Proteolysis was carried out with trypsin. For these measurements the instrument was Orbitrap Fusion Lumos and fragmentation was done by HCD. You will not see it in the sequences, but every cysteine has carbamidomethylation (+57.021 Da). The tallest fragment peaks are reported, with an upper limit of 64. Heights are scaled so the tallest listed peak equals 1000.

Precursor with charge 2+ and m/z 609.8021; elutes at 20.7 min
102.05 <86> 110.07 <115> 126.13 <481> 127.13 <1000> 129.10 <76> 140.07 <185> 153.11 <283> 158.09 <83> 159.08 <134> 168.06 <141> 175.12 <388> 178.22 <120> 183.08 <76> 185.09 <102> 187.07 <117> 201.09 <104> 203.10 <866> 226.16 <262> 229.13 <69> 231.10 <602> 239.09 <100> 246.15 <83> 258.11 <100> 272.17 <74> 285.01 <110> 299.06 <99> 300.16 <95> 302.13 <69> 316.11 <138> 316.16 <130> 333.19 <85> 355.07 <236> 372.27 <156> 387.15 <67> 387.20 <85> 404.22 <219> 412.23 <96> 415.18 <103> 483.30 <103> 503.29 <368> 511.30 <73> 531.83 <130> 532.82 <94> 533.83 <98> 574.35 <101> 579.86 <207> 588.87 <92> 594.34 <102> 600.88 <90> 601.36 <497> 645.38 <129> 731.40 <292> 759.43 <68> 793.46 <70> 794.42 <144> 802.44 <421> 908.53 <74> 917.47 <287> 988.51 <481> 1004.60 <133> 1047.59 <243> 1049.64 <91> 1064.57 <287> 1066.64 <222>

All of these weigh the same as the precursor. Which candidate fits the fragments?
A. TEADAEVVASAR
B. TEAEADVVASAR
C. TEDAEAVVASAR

TEADAEVVASAR, choice A.

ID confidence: very strong, 99%
Annotation:
102.05: immonium E
158.09: y1-NH3
175.12: y1
203.10: a2
229.13: y2-NH3
231.10: b2
246.15: y2
258.11: ADA internal
300.16: AEV internal
302.13: b3
316.11: EAD internal
316.16: y3-NH3
333.19: y3
387.15: EADA internal
387.20: y4-NH3
404.22: y4
415.18: DAEV internal
503.29: y5
731.40: y7
802.44: y8
917.47: y9
988.51: y10